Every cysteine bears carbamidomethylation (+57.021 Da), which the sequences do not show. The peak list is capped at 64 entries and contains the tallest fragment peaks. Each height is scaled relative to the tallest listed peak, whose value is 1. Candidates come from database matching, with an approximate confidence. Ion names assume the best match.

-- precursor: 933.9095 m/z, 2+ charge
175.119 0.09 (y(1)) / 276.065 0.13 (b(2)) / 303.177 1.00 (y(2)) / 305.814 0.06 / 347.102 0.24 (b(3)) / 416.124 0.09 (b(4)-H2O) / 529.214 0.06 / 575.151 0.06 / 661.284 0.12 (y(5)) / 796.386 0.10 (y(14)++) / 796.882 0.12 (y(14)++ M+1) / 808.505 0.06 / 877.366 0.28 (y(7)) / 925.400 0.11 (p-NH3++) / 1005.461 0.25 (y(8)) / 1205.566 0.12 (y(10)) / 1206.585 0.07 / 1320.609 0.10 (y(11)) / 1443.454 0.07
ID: CDASLDSIKTDNEDQR - 99%
Monoisotopic mass: 1865.8061 Da | Precursor error: -0.9 ppm | Bond coverage: 9 of 15 | Protein: Heat shock protein 60 (TRIADDRAFT_54071, B3RR11) | Location: 448-463 | Order not shown by the fragments: C1-D2, S4-L5, S7-I8, T10-D11, N12-D14

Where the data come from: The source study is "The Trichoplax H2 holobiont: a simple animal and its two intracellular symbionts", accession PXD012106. Sample organism: Trichoplax sp. H2. Recorded for this sample: material: whole animals. The digesting enzyme was trypsin. The mass spectrometer used was Q Exactive, with HCD as the fragmentation method.